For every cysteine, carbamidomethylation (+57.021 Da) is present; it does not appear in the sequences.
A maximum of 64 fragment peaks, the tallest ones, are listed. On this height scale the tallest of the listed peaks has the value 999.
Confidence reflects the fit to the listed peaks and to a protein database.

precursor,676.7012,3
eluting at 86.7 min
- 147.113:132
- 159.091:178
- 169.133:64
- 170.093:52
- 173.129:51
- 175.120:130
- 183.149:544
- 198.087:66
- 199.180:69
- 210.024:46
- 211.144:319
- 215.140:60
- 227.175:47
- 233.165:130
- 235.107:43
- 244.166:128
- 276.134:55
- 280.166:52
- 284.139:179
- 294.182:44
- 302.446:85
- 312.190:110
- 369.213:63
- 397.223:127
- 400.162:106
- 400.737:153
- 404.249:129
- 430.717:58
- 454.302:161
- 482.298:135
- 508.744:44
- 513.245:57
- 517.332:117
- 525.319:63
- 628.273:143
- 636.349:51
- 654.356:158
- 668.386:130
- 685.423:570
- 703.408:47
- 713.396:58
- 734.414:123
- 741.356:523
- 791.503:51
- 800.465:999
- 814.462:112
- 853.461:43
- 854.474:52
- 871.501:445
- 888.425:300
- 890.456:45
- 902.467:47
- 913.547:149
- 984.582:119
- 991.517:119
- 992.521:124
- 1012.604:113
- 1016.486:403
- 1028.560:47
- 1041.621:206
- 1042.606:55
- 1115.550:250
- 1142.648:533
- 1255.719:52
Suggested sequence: DFHIN(+0.98)LFQVLPWLKEK (very strong, 99%)
Calculated mass: 2027.0880 Da
Bond coverage: 12 of 15
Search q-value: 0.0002
Observed mass: 2027.082 Da
Fragment ions: 800.47 y6+; 741.36 b6+; 1016.49 b8+; 888.43 b7+; 1115.55 b9+; 159.09 Imm-W; 654.36 internal PWLKE; 400.74 y6++; 913.55 y7+; 628.27 b5+; 147.11 y1+; 404.25 y3+; 397.22 internal LPW; 517.33 y4+; 400.16 b3+; 525.32 internal PWLK; 513.25 b4+; 703.41 y5+; 508.74 b8++; 235.11 a2+

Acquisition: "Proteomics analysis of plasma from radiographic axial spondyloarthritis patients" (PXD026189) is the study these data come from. The biological source of the sample is Homo sapiens. Conditions of this sample: material: depleted plasma; time: baseline; treatment: none (pre-treatment); clinical group: axial spondyloarthritis, responder. The protease used was trypsin. The data come from Q Exactive HF.